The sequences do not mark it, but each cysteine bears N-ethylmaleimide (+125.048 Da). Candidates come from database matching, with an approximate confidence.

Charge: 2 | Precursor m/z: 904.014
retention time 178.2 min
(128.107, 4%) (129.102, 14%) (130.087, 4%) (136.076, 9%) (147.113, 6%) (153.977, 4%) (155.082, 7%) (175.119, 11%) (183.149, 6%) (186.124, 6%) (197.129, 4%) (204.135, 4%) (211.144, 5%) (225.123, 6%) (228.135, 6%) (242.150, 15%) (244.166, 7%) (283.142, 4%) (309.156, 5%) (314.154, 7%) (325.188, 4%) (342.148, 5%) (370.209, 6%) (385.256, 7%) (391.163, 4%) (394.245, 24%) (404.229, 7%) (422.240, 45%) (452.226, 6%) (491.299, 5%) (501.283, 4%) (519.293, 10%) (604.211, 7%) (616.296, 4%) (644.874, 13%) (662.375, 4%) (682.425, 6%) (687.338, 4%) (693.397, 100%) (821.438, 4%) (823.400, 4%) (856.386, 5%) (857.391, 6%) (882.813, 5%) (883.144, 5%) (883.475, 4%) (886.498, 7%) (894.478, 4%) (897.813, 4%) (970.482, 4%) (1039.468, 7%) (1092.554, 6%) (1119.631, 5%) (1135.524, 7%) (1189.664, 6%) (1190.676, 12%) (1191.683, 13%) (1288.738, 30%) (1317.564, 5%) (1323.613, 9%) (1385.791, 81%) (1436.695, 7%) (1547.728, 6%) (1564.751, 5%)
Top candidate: GPGPLPPPLNANPSLPLR (prob. 0.90)
Mods: none; Intensity explained: 61%; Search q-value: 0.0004; From protein: Helicase with zinc finger, isoform B (Helz, Q9VUH9); Species: Drosophila melanogaster; Order not fixed by the main ion series: G1-P2, G3-P4, P8-N12, P13-L15, P16-L17
Annotation:
b2: 155.08
y1: 175.12
internal PL-CO: 183.15
internal PL: 211.14
internal LN: 228.14
internal ANP: 283.14
b4: 309.16
internal PLN: 325.19
y3: 385.26
a5: 394.25
b5-H2O: 404.23
b5: 422.24
a6: 491.30
b6-H2O: 501.28
b6: 519.29
y12 2+: 644.87
y6: 682.43
y13 2+: 693.40
y11: 1191.68
y12: 1288.74
y13: 1385.79

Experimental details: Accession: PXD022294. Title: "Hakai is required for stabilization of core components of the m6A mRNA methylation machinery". Sample origin: Drosophila melanogaster. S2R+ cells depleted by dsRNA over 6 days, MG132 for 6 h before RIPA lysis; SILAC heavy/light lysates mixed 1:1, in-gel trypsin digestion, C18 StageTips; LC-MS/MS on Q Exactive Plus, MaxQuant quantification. Recorded for this sample: strain: S2R+; material: cells; genotype: control knockdown (lacZ dsRNA). The protease used was trypsin. These are HCD spectra acquired on Q Exactive Plus.